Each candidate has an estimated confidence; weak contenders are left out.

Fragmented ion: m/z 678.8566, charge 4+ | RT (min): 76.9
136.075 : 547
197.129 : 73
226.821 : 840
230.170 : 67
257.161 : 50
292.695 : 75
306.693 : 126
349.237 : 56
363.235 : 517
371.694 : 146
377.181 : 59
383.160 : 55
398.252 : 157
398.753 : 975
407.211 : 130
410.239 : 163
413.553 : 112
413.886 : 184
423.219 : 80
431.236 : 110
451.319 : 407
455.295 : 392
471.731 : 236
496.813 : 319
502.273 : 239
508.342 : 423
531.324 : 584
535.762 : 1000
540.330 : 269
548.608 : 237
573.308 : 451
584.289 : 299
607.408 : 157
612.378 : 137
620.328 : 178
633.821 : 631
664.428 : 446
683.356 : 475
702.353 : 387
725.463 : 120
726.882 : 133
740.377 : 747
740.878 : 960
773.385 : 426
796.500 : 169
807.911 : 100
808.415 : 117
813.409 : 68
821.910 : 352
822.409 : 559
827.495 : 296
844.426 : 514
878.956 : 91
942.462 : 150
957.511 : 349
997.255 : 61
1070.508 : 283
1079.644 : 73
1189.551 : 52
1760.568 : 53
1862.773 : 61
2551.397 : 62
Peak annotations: 431.236 -> y3; 502.273 -> y4; 573.308 -> y5; 702.353 -> y6; 773.385 -> y7; 844.426 -> y8; 957.511 -> y9; 371.694 -> b4++; 813.409 -> b5; 407.211 -> b5++; 942.462 -> b6; 471.731 -> b6++; 1070.508 -> b7; 535.762 -> b7++; 584.289 -> b8++; 633.821 -> b9++; 683.356 -> b10++; 740.377 -> b11++; 821.910 -> b12++; 197.129 -> int PV; 377.181 -> int VNY; 410.239 -> int PVVN; 136.075 -> Y immonium; 740.878 -> b11++ isotope; 822.409 -> b12++ isotope
Best match: [TMTpro]-NADHAEQPVVNYLLAAEAAQQR
Estimated confidence: 99%
Molecular formula: C111[13C]7H187N33[15N]2O38
Mass error: +0.8 ppm
Backbone bonds with an ion: 16 of 21
Precursor neutral mass: 2711.397 Da
Order taken from the database: N1-H4, Q20-R22
Likely interfering peptide: [TMTpro]-HAVIALTSIYGVGK[TMTpro]/3 at m/z 679.75, with 451.319 -> y1; 508.342 -> y2; 607.408 -> y3; 612.378 -> b3; 664.428 -> y4; 725.463 -> b4; 796.500 -> b5; 827.495 -> y5

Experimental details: Peptides were generated by digestion with trypsin. Measurements were performed with Orbitrap Fusion Lumos as the instrument.